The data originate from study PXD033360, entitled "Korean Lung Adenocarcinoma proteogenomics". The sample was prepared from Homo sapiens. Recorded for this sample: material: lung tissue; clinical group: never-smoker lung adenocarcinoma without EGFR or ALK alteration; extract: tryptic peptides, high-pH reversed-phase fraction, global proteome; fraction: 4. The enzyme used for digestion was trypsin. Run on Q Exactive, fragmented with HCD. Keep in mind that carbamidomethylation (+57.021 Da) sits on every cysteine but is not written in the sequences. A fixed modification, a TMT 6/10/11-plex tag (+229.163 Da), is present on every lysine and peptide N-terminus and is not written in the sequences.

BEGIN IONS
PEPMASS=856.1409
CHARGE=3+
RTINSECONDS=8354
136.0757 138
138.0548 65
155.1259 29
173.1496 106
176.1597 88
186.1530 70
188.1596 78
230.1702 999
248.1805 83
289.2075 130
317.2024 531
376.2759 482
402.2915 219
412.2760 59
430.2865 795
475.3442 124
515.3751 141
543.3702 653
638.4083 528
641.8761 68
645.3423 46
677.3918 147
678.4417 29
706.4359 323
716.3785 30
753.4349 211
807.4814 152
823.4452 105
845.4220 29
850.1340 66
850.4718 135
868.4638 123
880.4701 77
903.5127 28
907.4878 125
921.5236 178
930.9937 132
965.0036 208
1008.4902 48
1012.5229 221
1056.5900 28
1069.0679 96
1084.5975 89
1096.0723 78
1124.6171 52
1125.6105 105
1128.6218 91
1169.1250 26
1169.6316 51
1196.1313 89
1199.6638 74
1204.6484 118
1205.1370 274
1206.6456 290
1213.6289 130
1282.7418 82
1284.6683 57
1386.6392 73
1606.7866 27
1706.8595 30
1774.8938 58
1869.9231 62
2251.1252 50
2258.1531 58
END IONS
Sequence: SLIYTNYEAGKDDYVK
P(correct): 99%
Mods: only the fixed ones | Molecular formula: C109[13C]12H187N22[15N]3O35 | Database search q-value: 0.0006 | From protein: Glutathione S-transferase P (GSTP1, P09211) | Protein positions: 106-121 | Taxon: Homo sapiens | Measured neutral mass: 2565.401 Da | Termini: one end was not made by the enzyme | Stretches of unproven order: G10-K11
Explained peaks:
- 376.2759: y1
- 475.3442: y2
- 638.4083: y3
- 753.4349: y4
- 868.4638: y5
- 1282.7418: y7
- 641.8761: y7²⁺
- 677.3918: y8²⁺
- 823.4452: y10²⁺
- 880.4701: y11²⁺
- 930.9937: y12²⁺
- 1012.5229: y13²⁺
- 1069.0679: y14²⁺
- 1125.6105: y15²⁺
- 317.2024: b1
- 430.2865: b2
- 543.3702: b3
- 706.4359: b4
- 807.4814: b5
- 921.5236: b6
- 1084.5975: b7
- 1213.6289: b8
- 1284.6683: b9
- 907.4878: b12²⁺
- 965.0036: b13²⁺
- 1096.0723: b15²⁺
- 412.2760: b2-H2O
- 903.5127: b6-H2O
- 289.2075: a1
- 402.2915: a2
- 515.3751: a3
- 678.4417: a4
- 1056.5900: a7
- 850.1340: precursor-H2O³⁺
- 645.3423: internal-GKDD
- 136.0757: Y immonium
- 230.1702: cleaved tag
- 850.4718: precursor-H2O³⁺ 13C